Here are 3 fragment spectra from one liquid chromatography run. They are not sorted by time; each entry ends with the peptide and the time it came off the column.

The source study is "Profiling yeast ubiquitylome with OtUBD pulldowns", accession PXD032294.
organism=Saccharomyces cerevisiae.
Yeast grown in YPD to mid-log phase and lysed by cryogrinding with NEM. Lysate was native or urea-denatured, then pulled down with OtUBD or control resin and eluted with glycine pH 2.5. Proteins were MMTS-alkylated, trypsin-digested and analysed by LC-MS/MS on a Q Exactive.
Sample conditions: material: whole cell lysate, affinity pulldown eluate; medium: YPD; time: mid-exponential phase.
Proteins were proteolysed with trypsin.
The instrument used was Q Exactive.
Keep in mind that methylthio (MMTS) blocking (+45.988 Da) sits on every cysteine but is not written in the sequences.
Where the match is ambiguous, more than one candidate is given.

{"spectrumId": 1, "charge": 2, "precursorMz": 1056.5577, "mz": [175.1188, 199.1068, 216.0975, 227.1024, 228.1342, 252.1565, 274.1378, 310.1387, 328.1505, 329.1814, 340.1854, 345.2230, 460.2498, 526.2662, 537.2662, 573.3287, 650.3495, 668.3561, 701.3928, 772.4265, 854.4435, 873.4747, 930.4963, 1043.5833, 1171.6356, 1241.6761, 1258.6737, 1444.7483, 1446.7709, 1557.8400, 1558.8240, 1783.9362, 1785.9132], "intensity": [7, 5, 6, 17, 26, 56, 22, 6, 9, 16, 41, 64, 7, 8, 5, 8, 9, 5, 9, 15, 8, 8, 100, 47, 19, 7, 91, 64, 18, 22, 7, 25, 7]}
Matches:
1. INTPELWSQIGTAQLDGLR (prob. 99%)
Peaks accounted for: y1+ at 175.1188, y3+ at 345.2230, y4+ at 460.2498, y5+ at 573.3287, y6+ at 701.3928, y7+ at 772.4265, y8+ at 873.4747, y9+ at 930.4963, y10+ at 1043.5833, y11+ at 1171.6356, y12+ at 1258.6737, y13+ at 1444.7483, y14+ at 1557.8400, y16+ at 1783.9362, b2+ at 228.1342, b3+ at 329.1814, b6+ at 668.3561, b7+ at 854.4435, b5-H2O+ at 537.2662, b6-H2O+ at 650.3495, int. TP at 199.1068, int. NT at 216.0975, int. PE at 227.1024, int. TPE-H2O at 310.1387, int. TPE at 328.1505, int. PEL at 340.1854, int. PELW at 526.2662
Eluted at 154.7 min

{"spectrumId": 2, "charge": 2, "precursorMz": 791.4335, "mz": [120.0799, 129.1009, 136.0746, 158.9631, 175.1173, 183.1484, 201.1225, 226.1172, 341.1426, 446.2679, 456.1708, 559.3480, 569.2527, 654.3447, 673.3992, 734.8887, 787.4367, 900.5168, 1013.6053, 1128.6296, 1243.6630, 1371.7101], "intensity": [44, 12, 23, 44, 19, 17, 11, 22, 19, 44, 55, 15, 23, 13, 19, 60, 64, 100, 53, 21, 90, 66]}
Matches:
1. LPQDDILNNIGTLR (prob. 99%)
Peaks accounted for: y1+ at 175.1173, y4+ at 446.2679, y5+ at 559.3480, y6+ at 673.3992, y7+ at 787.4367, y8+ at 900.5168, y9+ at 1013.6053, y10+ at 1128.6296, y11+ at 1243.6630, y12+ at 1371.7101, y13++ at 734.8887, b5+ at 569.2527, a2+ at 183.1484, int. PQ at 226.1172, int. PQD at 341.1426, int. PQDD at 456.1708
Eluted at 134.4 min

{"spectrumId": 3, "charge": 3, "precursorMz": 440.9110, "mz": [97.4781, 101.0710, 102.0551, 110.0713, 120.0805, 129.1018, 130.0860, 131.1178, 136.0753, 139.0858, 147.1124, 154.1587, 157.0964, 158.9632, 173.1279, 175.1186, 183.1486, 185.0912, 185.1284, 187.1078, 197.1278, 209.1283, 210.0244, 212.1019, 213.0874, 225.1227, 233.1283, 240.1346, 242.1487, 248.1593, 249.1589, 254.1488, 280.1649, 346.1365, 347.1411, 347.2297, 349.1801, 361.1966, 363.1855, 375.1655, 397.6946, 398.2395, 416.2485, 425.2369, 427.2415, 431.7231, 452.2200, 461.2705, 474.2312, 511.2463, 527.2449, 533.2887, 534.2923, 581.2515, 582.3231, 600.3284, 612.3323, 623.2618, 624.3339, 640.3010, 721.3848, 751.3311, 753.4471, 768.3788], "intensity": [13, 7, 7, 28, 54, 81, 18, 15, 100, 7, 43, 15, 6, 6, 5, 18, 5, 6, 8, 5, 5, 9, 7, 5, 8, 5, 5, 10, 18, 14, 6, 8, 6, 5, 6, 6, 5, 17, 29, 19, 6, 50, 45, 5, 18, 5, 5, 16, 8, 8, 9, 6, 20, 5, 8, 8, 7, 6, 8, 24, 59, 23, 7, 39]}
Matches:
1. KSVTPSPYNVTK (prob. 99%)
Peaks accounted for: y1+ at 147.1124, y2+ at 248.1593, y3+ at 347.2297, y4+ at 461.2705, y5+ at 624.3339, y6+ at 721.3848, y6++ at 361.1966, b4+ at 416.2485, b6+ at 600.3284, y1-H2O+ at 129.1018, y1-NH3+ at 130.0860, b4-H2O+ at 398.2395, b6-H2O+ at 582.3231, int. PYN at 375.1655, int. PYNV at 474.2312, imm. Y at 136.0753
Eluted at 50.7 min